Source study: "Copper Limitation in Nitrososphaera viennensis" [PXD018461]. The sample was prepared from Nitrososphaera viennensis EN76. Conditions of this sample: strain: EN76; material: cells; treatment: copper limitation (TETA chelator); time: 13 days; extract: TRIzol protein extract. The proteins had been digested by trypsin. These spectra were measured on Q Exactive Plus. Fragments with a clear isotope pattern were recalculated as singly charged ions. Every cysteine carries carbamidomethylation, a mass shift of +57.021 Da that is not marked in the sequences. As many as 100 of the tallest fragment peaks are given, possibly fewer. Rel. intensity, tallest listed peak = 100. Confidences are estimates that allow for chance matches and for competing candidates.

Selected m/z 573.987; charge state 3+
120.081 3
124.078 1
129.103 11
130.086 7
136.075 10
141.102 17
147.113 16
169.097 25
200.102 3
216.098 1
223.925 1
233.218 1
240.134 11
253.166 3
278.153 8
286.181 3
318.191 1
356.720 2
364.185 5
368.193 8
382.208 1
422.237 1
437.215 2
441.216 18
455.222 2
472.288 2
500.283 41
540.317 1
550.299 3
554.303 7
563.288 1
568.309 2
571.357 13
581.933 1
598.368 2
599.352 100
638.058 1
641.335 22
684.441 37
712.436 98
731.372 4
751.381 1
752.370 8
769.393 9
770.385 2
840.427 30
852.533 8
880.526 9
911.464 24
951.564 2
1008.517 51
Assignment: IRTEVLPAAQSIYMK - 99%
PTMs: none; Formula: C77H130N20O22S; Cleavages seen: 11 of 14; Organism: Nitrososphaera viennensis; Measured neutral mass: 1718.939 Da; Residues whose order the peaks leave open: I1-E4
Assignments:
y1: 147.113
y2: 278.153
y3: 441.216
y4: 554.303
y5: 641.335
y6: 769.393
y7: 840.427
y8: 911.464
y9: 1008.517
b4: 500.283
b5: 599.352
b6: 712.436
b6²⁺: 356.720
b8: 880.526
b9: 951.564
b10²⁺: 540.317
y1-H2O: 129.103
y1-NH3: 130.086
y6-H2O: 751.381
y6-NH3: 752.370
b2-NH3: 253.166
a4: 472.288
a5: 571.357
a6: 684.441
a8: 852.533
parent-NH3³⁺: 568.309
internal PA-CO: 141.102
internal PA: 169.097
internal AQ: 200.102
internal QS: 216.098
internal PAA: 240.134
internal SIY: 364.185
internal PAAQ: 368.193
internal PAAQS: 455.222
immonium Y: 136.075